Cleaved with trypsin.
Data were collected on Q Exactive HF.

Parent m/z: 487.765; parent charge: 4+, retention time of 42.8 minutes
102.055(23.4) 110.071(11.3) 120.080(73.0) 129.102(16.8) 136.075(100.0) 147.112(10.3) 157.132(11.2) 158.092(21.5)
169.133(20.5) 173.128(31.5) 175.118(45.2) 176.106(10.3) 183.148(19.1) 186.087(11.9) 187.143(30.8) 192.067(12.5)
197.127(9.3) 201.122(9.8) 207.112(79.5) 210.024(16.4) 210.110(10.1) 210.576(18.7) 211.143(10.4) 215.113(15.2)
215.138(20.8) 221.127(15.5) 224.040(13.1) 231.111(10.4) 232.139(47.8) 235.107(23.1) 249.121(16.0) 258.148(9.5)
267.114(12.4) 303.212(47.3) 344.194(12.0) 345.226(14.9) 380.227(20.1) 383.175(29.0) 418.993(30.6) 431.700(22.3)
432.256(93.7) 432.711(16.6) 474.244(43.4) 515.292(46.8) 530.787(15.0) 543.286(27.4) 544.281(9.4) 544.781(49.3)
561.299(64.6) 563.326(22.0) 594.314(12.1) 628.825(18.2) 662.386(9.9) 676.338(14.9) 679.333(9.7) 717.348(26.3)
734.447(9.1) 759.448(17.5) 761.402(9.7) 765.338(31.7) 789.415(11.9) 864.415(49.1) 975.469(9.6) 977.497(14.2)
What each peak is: 175.118 -> y1, 232.139 -> y2, 345.226 -> y3, 432.256 -> y4, 561.299 -> y5, 761.402 -> y7, 235.107 -> b2, 765.338 -> b6, 383.175 -> b6++, 431.700 -> b7++, 975.469 -> b8, 544.781 -> b9++, 594.314 -> b10++, 158.092 -> y1-NH3, 215.113 -> y2-NH3, 543.286 -> y5-H2O, 544.281 -> y5-NH3, 628.825 -> b11-H2O++, 207.112 -> a2, 173.128 -> internal SL-CO, 183.148 -> internal PL-CO, 201.122 -> internal SL, 211.143 -> internal PL, 102.055 -> imm(E), 110.071 -> imm(H), 120.080 -> imm(F)
Interpretation: FSHQHQPLLVSLESLGR, 0.99
Modifications: none
Matched intensity: 50%
Bonds covered: 11 of 16
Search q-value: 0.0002
Likely interfering peptide: AYFTIFSDPDKR, charge 3, m/z 487.25; its peaks: 303.212 -> y2, 515.292 -> y4, 717.348 -> y6, 864.415 -> y7, 977.497 -> y8